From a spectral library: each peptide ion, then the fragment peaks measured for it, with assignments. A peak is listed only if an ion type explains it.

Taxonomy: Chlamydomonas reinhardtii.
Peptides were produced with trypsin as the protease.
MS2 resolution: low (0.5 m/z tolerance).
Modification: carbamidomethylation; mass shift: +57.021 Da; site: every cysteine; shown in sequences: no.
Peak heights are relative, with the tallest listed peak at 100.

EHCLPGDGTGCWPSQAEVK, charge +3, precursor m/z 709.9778
379.9, 18% <y7++>
472.9, 24% <y8++>
540.3, 9% <b4+>
552.9, 9% <y9++>
581.5, 13% <y10++>
592.9, 27% <b11++>
632.0, 8% <y11++>
660.2, 8% <y12++>
686.1, 100% <b12++>
746.6, 7% <y14++>
758.5, 84% <y7+>
759.5, 46% <y7+ iso1>
794.8, 13% <y15++>
842.0, 8% <b15++>
942.1, 15% <b17++>
944.6, 22% <y8+>
945.5, 12% <y8+ iso1>
967.4, 6% <b9+>
991.7, 25% <b18++ or y18-NH3++>
1184.5, 8% <b11+>
ID confidence: high, 99%